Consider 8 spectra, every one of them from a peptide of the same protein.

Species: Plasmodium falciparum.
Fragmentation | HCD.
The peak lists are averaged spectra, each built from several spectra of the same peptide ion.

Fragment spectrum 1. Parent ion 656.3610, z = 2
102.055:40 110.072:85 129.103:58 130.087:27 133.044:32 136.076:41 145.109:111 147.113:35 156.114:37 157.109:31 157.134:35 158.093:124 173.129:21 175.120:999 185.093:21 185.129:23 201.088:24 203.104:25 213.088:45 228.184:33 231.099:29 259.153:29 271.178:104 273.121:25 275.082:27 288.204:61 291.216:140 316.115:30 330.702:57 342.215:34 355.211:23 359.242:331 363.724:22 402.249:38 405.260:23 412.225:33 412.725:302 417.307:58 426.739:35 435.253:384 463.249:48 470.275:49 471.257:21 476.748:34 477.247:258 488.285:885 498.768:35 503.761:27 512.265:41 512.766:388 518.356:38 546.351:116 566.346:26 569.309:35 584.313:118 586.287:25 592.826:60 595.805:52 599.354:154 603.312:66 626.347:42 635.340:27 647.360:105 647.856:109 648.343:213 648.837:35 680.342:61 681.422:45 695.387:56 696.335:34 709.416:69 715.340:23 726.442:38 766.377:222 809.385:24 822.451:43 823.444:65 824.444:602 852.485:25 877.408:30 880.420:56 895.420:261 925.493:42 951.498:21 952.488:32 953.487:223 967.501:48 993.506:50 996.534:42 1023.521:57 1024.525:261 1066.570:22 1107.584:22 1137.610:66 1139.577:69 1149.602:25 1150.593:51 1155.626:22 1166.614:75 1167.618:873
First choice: (+144.10)-K(+144.10)EYDEAIR (very strong, 99%)
What each peak is: 102.055 is imm(E), 136.076 is imm(Y), 145.109 is whole tag, 157.109 is y1-H2O, 157.134 is int. AI-CO, 158.093 is y1-NH3, 175.120 is y1, 185.129 is int. AI, 201.088 is int. EA, 271.178 is y2-NH3, 288.204 is y2, 316.115 is int. DEA, 342.215 is y3-NH3, 359.242 is y3, 412.725 is b4++, 417.307 is b1, 470.275 is y4-H2O, 471.257 is y4-NH3, 477.247 is b5++, 488.285 is y4, 503.761 is b6-H2O++, 512.766 is b6++, 518.356 is a2, 546.351 is b2, 569.309 is b7++, 586.287 is y5-NH3, 603.312 is y5, 647.360 is precursor-H2O++, 647.856 is precursor-NH3++, 681.422 is a3, 709.416 is b3, 766.377 is y6, 824.444 is b4, 877.408 is y7-H2O, 895.420 is y7, 925.493 is a5, 953.487 is b5, 996.534 is a6, 1024.525 is b6, 1137.610 is b7

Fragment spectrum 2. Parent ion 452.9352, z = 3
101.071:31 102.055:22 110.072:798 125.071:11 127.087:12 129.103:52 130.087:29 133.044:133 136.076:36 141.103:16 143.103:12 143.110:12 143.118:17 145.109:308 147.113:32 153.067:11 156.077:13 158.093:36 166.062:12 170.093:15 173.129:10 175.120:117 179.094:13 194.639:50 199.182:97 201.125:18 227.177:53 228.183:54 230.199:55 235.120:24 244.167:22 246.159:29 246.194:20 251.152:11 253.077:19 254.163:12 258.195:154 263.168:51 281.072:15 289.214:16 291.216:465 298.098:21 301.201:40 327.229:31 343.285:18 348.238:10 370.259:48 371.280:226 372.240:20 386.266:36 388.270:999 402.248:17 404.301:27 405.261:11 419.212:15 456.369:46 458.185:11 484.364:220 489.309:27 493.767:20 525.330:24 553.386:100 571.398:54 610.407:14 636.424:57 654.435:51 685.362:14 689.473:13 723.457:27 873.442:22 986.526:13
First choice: (+144.10)-IILSTC(+57.02)HPK(+144.10) (very strong, 99%)
What each peak is: 110.072 is imm(H), 133.044 is imm(C(cam)), 145.109 is whole tag, 173.129 is int. LS-CO, 194.639 is y2++, 199.182 is int. IL-CO, 201.125 is int. LS, 227.177 is int. IL, 230.199 is a1, 235.120 is int. HP, 258.195 is b1, 263.168 is y3++, 291.216 is y1, 298.098 is int. C(+57.02)H, 343.285 is a2, 370.259 is y2-H2O, 371.280 is b2, 388.270 is y2, 456.369 is a3, 484.364 is b3, 493.767 is y7++, 525.330 is y3, 553.386 is b4-H2O, 571.398 is b4, 654.435 is b5-H2O, 685.362 is y4, 873.442 is y6, 986.526 is y7

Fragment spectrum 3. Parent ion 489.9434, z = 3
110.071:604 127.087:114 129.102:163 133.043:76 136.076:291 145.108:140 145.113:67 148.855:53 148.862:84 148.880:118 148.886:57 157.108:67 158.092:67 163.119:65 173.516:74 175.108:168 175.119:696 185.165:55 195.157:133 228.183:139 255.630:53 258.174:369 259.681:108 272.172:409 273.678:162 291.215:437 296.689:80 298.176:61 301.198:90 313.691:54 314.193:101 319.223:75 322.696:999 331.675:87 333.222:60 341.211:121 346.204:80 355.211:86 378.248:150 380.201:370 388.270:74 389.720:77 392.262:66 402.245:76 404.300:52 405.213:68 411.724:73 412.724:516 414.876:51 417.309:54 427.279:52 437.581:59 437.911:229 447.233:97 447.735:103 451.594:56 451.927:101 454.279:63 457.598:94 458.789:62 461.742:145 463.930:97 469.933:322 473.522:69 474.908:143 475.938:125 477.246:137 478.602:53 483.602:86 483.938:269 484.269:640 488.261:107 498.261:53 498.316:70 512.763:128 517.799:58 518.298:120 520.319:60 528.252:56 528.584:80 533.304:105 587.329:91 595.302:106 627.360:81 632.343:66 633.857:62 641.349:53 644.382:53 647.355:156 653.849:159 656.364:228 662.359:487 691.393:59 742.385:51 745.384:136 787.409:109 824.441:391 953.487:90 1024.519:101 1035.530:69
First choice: (+144.10)-K(+144.10)EYDEAIRR (very strong, 99%)
What each peak is: 136.076 is imm(Y), 145.108 is whole tag, 157.108 is y1-H2O, 158.092 is y1-NH3, 175.119 is y1, 258.174 is y4++, 273.678 is b2++, 313.691 is y5-H2O++, 314.193 is y2-NH3, 322.696 is y5++, 346.204 is b3-H2O++, 355.211 is b3++, 412.724 is b4++, 417.309 is b1, 427.279 is y3-NH3, 461.742 is y7++, 477.246 is b5++, 483.938 is precursor-H2O+++, 484.269 is precursor-NH3+++, 498.316 is y4-NH3, 512.763 is b6++, 627.360 is y5-NH3, 644.382 is y5, 647.355 is b8++, 742.385 is y6-NH3, 824.441 is b4, 953.487 is b5, 1024.519 is b6

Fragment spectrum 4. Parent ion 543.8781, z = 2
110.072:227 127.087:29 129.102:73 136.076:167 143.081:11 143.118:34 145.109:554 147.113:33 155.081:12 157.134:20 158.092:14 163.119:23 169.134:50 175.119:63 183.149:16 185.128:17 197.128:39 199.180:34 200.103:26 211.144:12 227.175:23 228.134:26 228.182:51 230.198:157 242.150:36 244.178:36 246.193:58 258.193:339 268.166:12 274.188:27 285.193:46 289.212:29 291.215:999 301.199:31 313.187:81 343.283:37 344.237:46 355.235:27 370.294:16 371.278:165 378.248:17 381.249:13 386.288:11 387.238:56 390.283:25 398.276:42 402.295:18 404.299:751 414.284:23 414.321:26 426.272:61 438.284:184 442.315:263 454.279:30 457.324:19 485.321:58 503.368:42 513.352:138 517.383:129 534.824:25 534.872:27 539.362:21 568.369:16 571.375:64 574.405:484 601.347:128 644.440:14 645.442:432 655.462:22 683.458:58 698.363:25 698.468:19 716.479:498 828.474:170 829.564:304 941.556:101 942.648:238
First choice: (+144.10)-LIAAGILK(+144.10) (very strong, 99%)
What each peak is: 143.081 is int. AA, 145.109 is whole tag, 157.134 is int. IA-CO, 185.128 is int. IA, 199.180 is int. IL-CO, 200.103 is int. AAG, 227.175 is int. IL, 230.198 is a1, 242.150 is int. AGI, 258.193 is b1, 274.188 is y1-NH3, 291.215 is y1, 313.187 is int. IAAG, 343.283 is a2, 355.235 is int. AGIL, 371.278 is b2, 386.288 is y2-H2O, 404.299 is y2, 414.321 is a3, 442.315 is b3, 513.352 is b4, 517.383 is y3, 534.872 is precursor-H2O++, 574.405 is y4, 645.442 is y5, 655.462 is a6, 683.458 is b6, 716.479 is y6, 829.564 is y7

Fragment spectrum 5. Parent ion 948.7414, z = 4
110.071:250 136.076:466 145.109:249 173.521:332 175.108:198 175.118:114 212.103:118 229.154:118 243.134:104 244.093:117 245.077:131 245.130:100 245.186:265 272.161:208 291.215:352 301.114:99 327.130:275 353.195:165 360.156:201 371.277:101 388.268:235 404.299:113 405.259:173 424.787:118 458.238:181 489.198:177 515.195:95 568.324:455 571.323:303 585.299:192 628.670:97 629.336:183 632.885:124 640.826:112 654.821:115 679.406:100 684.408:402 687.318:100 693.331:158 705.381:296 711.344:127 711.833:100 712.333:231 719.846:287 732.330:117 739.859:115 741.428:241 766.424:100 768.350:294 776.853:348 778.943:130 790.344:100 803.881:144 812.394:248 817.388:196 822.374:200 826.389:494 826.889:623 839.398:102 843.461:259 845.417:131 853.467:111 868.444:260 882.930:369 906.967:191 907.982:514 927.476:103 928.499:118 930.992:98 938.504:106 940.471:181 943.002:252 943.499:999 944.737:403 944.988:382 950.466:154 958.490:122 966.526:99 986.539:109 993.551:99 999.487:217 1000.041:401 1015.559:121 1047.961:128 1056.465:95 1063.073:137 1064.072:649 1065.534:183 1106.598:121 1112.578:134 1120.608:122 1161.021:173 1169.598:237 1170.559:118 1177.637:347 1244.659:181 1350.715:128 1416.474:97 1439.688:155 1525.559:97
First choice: (+144.10)-K(+144.10)FDEALK(+144.10)EYEEAIQINPNDIMYHYNK(+144.10) (very strong, 99%)
What each peak is: 110.071 is imm(H), 136.076 is imm(Y), 145.109 is whole tag, 291.215 is y1, 327.130 is int. PND, 353.195 is y4++, 360.156 is int. DIM, 405.259 is y2, 568.324 is y3, 629.336 is b12+++, 632.885 is b7++, 679.406 is b3, 705.381 is y4, 711.344 is y10-NH3++, 719.846 is y10++, 778.943 is b9++, 843.461 is b10++, 868.444 is y5, 907.982 is b11++, 943.499 is b12++, 944.988 is y14-H2O++, 999.487 is y6, 1000.041 is b13++, 1064.072 is b14++, 1112.578 is y7, 1120.608 is b15++, 1177.637 is b16++

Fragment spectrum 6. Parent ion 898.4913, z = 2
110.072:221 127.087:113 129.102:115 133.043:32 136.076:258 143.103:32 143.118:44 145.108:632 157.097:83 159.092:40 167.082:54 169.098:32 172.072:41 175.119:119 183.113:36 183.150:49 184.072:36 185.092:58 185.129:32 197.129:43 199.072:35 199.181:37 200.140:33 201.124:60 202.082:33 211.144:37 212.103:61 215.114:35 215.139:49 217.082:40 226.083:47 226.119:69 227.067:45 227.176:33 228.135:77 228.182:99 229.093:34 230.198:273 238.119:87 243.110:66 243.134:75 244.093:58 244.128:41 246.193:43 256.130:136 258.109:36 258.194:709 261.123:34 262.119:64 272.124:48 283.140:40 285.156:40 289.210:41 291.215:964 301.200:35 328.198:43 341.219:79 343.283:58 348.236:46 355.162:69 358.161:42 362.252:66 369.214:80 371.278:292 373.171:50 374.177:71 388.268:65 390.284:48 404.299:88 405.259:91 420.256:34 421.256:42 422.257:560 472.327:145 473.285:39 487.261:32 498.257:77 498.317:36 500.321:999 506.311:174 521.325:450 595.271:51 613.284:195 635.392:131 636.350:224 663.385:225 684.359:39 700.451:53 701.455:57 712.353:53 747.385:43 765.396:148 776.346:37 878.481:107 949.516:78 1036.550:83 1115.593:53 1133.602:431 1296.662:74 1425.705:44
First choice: (+144.10)-LIEYPSALEDVMK(+144.10) (very strong, 99%)
What each peak is: 136.076 is imm(Y), 145.108 is whole tag, 157.097 is int. PS-CO, 167.082 is int. PS-H2O, 185.092 is int. PS, 185.129 is int. AL, 215.139 is int. IE-CO, 230.198 is a1, 238.119 is int. PSA-H2O, 243.134 is int. IE, 256.130 is int. PSA, 258.194 is b1, 261.123 is int. YP, 291.215 is y1, 343.283 is a2, 358.161 is int. LED, 369.214 is int. PSAL, 371.278 is b2, 422.257 is y2, 472.327 is a3, 498.257 is int. PSALE, 500.321 is b3, 521.325 is y3, 613.284 is int. PSALED, 635.392 is a4, 636.350 is y4, 663.385 is b4, 747.385 is y5-H2O, 765.396 is y5, 878.481 is y6, 949.516 is y7, 1036.550 is y8, 1115.593 is y9-H2O, 1133.602 is y9, 1296.662 is y10, 1425.705 is y11

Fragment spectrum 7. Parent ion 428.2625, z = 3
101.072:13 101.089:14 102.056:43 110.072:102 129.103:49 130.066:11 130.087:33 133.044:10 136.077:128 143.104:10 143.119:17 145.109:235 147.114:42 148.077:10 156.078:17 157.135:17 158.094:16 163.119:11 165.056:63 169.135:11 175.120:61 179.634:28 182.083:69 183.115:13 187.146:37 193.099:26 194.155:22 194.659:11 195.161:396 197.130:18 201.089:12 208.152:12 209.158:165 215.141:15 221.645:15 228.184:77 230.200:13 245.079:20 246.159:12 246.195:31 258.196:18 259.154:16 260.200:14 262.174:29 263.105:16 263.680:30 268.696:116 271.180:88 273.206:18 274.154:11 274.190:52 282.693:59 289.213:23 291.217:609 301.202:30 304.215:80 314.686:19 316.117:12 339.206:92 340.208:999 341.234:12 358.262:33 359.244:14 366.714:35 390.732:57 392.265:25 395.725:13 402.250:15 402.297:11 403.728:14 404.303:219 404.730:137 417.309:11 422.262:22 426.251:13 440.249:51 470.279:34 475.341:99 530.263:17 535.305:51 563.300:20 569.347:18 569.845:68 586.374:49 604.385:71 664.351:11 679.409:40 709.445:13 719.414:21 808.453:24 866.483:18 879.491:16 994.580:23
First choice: (+144.10)-K(+144.10)FDEALK(+144.10) (very strong, 99%)
What each peak is: 102.056 is imm(E), 145.109 is whole tag, 201.089 is int. EA, 209.158 is b1++, 245.079 is int. DE, 263.105 is int. FD, 273.206 is y1-H2O, 274.190 is y1-NH3, 282.693 is b2++, 291.217 is y1, 316.117 is int. DEA, 340.208 is b3++, 395.725 is b4-H2O++, 404.303 is y2, 404.730 is b4++, 417.309 is b1, 422.262 is precursor-H2O+++, 440.249 is b5++, 475.341 is y3, 586.374 is y4-H2O, 604.385 is y4, 679.409 is b3, 719.414 is y5, 808.453 is b4, 866.483 is y6, 879.491 is b5

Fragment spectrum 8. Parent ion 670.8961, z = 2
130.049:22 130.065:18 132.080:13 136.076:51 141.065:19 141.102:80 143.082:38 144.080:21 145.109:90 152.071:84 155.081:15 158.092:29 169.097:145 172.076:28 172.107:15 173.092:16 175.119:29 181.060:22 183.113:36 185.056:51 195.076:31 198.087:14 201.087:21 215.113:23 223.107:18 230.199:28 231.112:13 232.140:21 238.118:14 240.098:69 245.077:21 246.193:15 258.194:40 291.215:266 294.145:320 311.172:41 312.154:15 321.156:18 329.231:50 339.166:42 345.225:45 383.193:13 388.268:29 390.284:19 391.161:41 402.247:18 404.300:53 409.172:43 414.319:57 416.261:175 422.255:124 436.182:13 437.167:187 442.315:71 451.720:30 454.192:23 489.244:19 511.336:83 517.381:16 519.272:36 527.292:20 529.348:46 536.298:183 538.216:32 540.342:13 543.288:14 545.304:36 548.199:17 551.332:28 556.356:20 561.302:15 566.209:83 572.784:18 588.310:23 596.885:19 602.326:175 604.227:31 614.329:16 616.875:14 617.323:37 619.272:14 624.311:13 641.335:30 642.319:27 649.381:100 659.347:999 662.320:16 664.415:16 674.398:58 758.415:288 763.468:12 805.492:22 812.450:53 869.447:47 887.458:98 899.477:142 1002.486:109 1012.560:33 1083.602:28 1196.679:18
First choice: (+144.10)-LAISYINMK(+144.10) (very strong, 99%)
What each peak is: 136.076 is imm(Y), 145.109 is whole tag, 230.199 is a1, 258.194 is b1, 291.215 is y1, 329.231 is b2, 414.319 is a3, 422.255 is y2, 442.315 is b3, 511.336 is b4-H2O, 519.272 is y3-NH3, 529.348 is b4, 536.298 is y3, 649.381 is y4, 674.398 is b5-H2O, 805.492 is b6, 812.450 is y5, 899.477 is y6, 1012.560 is y7, 1083.602 is y8

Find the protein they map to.
Hsp70-Hsp90 organising protein (HOP, Q8ILC1).

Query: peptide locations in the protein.
IILSTCHPK (173-181), KFDEALK (258-264), KFDEALKEYEEAIQINPNDIMYHYNK (258-283), LAISYINMK (324-332), KEYDEAIR (399-406), KEYDEAIRR (399-407), LIEYPSALEDVMK (425-437), LIAAGILK (555-562).

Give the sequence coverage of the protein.
covered=74; length=564 residues; coverage=13%